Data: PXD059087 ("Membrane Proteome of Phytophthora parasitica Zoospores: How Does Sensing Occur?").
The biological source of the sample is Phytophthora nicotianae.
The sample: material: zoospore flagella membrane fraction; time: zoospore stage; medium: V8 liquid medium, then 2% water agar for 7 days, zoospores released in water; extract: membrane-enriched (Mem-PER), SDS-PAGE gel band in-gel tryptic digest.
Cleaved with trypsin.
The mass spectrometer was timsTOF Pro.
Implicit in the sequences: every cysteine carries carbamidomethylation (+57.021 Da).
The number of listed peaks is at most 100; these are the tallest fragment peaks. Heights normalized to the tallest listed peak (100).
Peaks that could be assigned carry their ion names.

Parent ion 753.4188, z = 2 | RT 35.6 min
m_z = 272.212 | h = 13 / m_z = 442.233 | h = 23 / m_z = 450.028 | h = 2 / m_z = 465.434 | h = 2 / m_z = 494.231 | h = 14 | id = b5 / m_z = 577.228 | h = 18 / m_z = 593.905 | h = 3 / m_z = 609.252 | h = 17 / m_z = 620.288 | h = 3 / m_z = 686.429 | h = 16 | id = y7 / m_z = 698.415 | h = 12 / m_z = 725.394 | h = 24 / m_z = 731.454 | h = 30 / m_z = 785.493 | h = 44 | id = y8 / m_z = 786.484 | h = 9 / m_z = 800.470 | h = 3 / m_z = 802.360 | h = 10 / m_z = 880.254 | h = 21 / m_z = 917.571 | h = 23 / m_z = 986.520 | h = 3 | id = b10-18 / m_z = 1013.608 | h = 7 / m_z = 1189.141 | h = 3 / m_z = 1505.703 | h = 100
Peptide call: (-17.03)-QLGPDNIVIAIAGNK (possible)
Observed mass: 1504.823 Da